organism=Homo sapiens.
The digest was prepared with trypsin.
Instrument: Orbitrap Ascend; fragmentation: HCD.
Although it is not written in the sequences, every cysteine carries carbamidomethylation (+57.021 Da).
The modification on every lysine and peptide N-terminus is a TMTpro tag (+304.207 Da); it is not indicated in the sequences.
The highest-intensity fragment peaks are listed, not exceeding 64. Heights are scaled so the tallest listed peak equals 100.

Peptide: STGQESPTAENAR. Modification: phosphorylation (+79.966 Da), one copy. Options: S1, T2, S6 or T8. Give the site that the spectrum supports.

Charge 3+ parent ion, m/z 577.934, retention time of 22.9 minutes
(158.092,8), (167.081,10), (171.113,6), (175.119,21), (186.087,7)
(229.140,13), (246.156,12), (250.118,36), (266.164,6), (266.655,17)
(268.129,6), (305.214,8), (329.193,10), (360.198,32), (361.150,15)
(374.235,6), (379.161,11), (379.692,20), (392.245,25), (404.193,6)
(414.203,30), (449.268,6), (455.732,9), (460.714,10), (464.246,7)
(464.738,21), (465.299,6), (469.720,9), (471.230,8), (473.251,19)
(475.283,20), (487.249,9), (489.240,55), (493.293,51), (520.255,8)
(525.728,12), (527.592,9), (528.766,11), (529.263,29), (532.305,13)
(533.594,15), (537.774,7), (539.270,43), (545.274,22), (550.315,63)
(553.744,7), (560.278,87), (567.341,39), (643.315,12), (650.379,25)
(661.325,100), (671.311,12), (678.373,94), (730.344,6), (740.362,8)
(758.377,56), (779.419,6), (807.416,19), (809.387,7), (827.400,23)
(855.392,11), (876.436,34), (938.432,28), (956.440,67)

Putting the modification on S6 matches y7++ at 379.692, y6 at 661.325 and y7 at 758.377; putting it on T8 does not. b2 at 493.293, b3 at 550.315 and b4 at 678.373 can be explained by S6 but not by T2. There is a fit between b2 at 493.293, b3 at 550.315 and b4 at 678.373 and S6, and none between b2 at 493.293, b3 at 550.315 and b4 at 678.373 and S1. The location is S6: STGQES[Phospho]PTAENAR.

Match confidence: firm
Fragment ions: [(175.12, "y1"), (246.16, "y2"), (360.20, "y3"), (489.24, "y4"), (560.28, "y5"), (661.33, "y6"), (758.38, "y7"), (379.69, "y7++"), (392.25, "b1"), (493.29, "b2"), (550.32, "b3"), (678.37, "b4"), (807.42, "b5"), (158.09, "y1-NH3"), (471.23, "y4-H2O"), (643.32, "y6-H2O"), (740.36, "y7-H2O"), (827.40, "y8-H3PO4"), (414.20, "y8-H3PO4++"), (956.44, "y9-H3PO4"), (475.28, "b2-H2O"), (532.31, "b3-H2O"), (876.44, "b6-H3PO4"), (465.30, "a2"), (650.38, "a4"), (779.42, "a5"), (545.27, "prec-H3PO4+++"), (186.09, "int(GQ)"), (305.21, "whole tag")]